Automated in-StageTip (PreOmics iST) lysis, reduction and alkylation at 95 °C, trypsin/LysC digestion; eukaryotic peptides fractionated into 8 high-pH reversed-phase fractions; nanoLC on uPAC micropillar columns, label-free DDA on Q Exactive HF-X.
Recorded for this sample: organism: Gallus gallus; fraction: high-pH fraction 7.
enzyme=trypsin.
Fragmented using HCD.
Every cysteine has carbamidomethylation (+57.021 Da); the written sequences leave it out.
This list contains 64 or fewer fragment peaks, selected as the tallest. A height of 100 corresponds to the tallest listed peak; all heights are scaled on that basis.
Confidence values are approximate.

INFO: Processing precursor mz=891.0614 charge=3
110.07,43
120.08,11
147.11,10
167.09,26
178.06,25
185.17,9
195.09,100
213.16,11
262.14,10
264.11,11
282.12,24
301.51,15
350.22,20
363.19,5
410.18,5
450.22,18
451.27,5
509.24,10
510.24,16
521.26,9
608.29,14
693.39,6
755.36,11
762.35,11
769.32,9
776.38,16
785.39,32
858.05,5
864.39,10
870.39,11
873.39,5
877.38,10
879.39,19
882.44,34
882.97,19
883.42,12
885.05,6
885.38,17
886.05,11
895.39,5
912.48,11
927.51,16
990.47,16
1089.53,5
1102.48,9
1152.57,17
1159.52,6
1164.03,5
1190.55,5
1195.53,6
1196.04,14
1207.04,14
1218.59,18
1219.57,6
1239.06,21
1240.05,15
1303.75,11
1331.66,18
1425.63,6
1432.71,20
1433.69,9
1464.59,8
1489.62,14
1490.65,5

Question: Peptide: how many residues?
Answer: 25 amino acid residues.

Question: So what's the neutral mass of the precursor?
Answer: By the relation M = (m/z − 1.00728) × 3, M is 2670.162 Da.

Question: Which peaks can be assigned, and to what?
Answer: 147.11 y1 +K, 262.14 y2 +D, 363.19 y3 +T, 450.22 y4 +S, 521.26 y5 +A, 608.29 y6 +S, 755.36 y7 +F, 1159.52 y11, 895.39 y16^2+, 1195.53 y22^2+, 1239.06 y23^2+ +S, 195.09 b2 +GH, 282.12 b3 +S, 410.18 b5 +GA, 509.24 b6 +V, 769.32 b8 +ME, 510.24 b10^2+ +LH, 264.11 b3-H2O, 864.39 b9-H2O, 1102.48 b21-H2O^2+, 167.09 a2, 885.38 prec-NH3^3+, 110.07 H immonium, 120.08 F immonium, 1196.04 y22^2+ isotope

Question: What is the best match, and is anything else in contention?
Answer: GHSGAVMELHYNTDGSM[Oxidation]LFSASTDK
Match confidence: 0.99

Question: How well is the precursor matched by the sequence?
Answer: The mass error is -2.5 ppm, as the calculated m/z is 891.0636.

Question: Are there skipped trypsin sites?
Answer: There are none.

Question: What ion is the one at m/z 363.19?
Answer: The peak at m/z 363.19 comes from y3, that is, the last 3 residues (TDK), charge 1+.